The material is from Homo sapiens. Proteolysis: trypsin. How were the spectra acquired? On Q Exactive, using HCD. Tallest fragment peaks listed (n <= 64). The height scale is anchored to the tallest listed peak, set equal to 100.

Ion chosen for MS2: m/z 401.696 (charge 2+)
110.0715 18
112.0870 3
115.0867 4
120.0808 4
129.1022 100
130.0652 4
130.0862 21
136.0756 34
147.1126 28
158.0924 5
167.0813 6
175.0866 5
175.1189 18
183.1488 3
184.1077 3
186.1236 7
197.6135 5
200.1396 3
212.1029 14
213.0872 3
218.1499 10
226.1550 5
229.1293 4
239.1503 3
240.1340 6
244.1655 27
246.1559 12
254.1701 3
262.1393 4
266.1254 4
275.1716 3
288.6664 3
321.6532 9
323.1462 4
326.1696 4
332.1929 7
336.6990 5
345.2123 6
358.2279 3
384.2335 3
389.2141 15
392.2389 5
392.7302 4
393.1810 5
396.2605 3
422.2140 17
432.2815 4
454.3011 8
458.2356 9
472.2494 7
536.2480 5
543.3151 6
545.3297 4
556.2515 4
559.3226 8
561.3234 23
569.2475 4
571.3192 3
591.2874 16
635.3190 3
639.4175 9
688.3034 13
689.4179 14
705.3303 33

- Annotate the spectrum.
  y1+ +K 147.1126; y2+ +A 218.1499; y3+ +G 275.1716; y4+ +G 332.1929; y5+ +G 389.2141; y6+ +W(+15.99) 591.2874; y7+ +N 705.3303; b2+ +PN 212.1029; y1-H2O+ 129.1022; y1-NH3+ 130.0862; y2-H2O+ 200.1396; y7-NH3+ 688.3034; a2+ 184.1077; precursor-NH3++ 393.1810

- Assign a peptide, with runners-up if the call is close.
  PNW(+15.99)GGGAK, probability 90%

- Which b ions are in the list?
  b2.

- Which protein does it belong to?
  Cysteine and glycine-rich protein 3 (CSRP3, P50461), residues 2 to 9.

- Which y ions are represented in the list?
  y1, y2, y3, y4, y5, y6 and y7.